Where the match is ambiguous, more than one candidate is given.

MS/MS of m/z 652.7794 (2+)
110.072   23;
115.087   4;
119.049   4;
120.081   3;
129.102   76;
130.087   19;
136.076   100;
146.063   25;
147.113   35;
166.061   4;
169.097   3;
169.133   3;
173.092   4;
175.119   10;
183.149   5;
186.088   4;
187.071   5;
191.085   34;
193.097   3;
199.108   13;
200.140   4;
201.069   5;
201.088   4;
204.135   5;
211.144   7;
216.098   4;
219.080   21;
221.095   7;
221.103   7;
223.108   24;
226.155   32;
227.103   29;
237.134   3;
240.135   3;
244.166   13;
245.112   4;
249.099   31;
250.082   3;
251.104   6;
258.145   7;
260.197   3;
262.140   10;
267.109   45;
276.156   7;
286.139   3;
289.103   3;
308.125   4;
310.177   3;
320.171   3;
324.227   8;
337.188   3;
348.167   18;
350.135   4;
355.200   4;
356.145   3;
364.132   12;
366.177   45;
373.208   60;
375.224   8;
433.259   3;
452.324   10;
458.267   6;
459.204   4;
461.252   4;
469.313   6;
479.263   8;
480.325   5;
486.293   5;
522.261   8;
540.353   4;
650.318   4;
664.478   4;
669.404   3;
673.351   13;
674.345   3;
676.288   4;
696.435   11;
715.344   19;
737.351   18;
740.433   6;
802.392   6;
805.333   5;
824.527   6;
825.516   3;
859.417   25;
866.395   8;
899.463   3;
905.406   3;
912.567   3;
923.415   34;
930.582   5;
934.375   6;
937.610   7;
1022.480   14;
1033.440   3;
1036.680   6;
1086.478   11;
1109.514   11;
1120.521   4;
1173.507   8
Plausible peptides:
- MSYGESQM(+15.99)LDK	99%
Formula: C53H85N13O21S2
Calculated mass: 1303.5424 Da
Intensity explained: 43%
Backbone bonds with an ion: 10 of 10
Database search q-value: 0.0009
Fragment annotation:
  136.076 Imm-Y
  129.102 y1-H2O
  147.113 y1
  191.085 a2
  923.415 y8
  859.417 y8-CH4SO
  219.080 b2
  130.087 y1-NH3
  737.351 y6
  1022.480 y9-CH4SO
  673.351 y6-CH4SO
  364.132 b3-H2O
  1086.478 y9
  1109.514 y10-CH4SO
  262.140 y2
  522.261 y4
  1173.507 y10
  866.395 y7
  375.224 y3
  802.392 y7-CH4SO
  201.069 b2-H2O
  650.318 y5
  245.112 y2-NH3
  308.125 int SYG
  350.135 int YGE
  905.406 y8-H2O
Probably mixed in: EHVIKPIIPEK, charge 2, m/z 651.89; its peaks: b2 267.109, y2 276.156, b3 366.177, y3 373.208, b4 479.263, y4 486.293, y7 824.527, b8 930.582, y8 937.610, y9 1036.680

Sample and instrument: The proteins were cleaved with trypsin. Analysis was carried out on Q Exactive.